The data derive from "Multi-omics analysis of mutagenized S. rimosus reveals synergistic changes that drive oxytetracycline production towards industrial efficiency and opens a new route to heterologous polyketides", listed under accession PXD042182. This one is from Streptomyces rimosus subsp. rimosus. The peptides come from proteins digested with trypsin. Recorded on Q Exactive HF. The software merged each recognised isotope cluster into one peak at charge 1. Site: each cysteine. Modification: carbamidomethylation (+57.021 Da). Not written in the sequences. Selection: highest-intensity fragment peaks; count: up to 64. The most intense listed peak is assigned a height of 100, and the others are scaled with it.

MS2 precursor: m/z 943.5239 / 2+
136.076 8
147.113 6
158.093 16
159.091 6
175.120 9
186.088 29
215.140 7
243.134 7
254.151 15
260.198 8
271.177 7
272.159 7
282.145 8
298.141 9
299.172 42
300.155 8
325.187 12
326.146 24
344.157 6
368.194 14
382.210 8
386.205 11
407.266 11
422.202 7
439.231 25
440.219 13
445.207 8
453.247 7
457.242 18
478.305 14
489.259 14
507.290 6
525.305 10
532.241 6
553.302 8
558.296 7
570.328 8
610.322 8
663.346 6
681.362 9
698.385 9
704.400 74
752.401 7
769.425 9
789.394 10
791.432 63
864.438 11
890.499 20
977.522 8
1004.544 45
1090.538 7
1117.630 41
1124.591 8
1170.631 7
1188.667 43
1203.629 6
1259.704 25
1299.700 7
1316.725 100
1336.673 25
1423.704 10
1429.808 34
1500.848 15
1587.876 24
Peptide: NALSALGAALNVSPEAFLK
Probability: 99%
Modified residues: none
Explained intensity: 77%
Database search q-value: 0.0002
Protein match: Thioredoxin-like fold domain-containing protein (SRIMR7_30705, A0ABY3Z8A5)
Residues: 148-166
Species: Streptomyces rimosus
Order not shown by the fragments: N1-A2, P14-E15
Annotation:
136.076 8 none
147.113 6 y1
158.093 16 a2
159.091 6 none
175.120 9 none
186.088 29 b2
215.140 7 none
243.134 7 none
254.151 15 internal ALS-18
260.198 8 y2
271.177 7 a3
272.159 7 internal ALS
282.145 8 b3-17
298.141 9 internal PEA
299.172 42 b3
300.155 8 none
325.187 12 none
326.146 24 none
344.157 6 none
368.194 14 b4-18
382.210 8 none
386.205 11 b4
407.266 11 y3
422.202 7 none
439.231 25 b5-18
440.219 13 b5-17
445.207 8 internal PEAF
453.247 7 none
457.242 18 b5
478.305 14 y4
489.259 14 none
507.290 6 none
525.305 10 none
532.241 6 none
553.302 8 b6-17
558.296 7 internal PEAFL
570.328 8 b6
610.322 8 b7-17
663.346 6 none
681.362 9 b8-17
698.385 9 b8
704.400 74 y6
752.401 7 b9-17
769.425 9 b9
789.394 10 none
791.432 63 y7
864.438 11 none
890.499 20 y8
977.522 8 none
1004.544 45 y9
1090.538 7 none
1117.630 41 y10
1124.591 8 none
1170.631 7 none
1188.667 43 y11
1203.629 6 none
1259.704 25 y12
1299.700 7 y13-17
1316.725 100 y13
1336.673 25 none
1423.704 10 none
1429.808 34 y14
1500.848 15 y15
1587.876 24 y16